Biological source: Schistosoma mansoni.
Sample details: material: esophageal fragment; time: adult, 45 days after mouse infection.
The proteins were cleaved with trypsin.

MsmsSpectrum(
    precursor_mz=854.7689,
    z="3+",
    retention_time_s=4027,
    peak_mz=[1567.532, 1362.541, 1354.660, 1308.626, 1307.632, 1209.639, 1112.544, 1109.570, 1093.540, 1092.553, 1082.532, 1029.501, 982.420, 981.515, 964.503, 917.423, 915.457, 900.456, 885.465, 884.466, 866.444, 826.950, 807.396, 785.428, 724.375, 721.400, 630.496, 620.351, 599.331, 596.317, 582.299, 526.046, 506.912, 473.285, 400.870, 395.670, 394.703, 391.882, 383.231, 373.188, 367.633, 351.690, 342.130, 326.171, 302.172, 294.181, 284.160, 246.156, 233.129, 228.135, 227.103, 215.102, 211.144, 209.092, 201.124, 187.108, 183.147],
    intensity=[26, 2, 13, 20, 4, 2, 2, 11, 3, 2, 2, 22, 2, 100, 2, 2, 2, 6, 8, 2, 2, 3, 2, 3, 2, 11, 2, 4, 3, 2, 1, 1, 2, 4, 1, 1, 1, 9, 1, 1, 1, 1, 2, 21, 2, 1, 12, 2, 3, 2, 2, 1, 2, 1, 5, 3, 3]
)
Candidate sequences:
1. KWGNISVDEPLDVQPYTFNLAR [99%]
Molecular formula: C117H176N30O35; Explained intensity: 65%; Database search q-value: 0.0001; Protein: Vesicle-fusing ATPase (G4VMW9); Species: Schistosoma mansoni; Neutral mass: 2561.285 Da
Fragment ions:
- y(2), 246.156
- y(4), 473.285
- y(5), 620.351
- y(6), 721.400
- y(7), 884.466
- y(8), 981.515
- y(9), 1109.570
- b(5), 599.331
- b(7), 785.428
- b(8), 900.456
- b(9), 1029.501
- b(12), 1354.660
- y(7)-H2O, 866.444
- y(9)-NH3, 1092.553
- y(10)-NH3(2+), 596.317
- b(5)-NH3, 582.299
- b(19)-H2O(2+), 1093.540
- int. SV, 187.108
- int. IS, 201.124
- int. EP-H2O, 209.092
- int. PL, 211.144
- int. VD, 215.102
- int. EP, 227.103
- int. NI, 228.135
- int. PLD, 326.171
- int. DEP, 342.130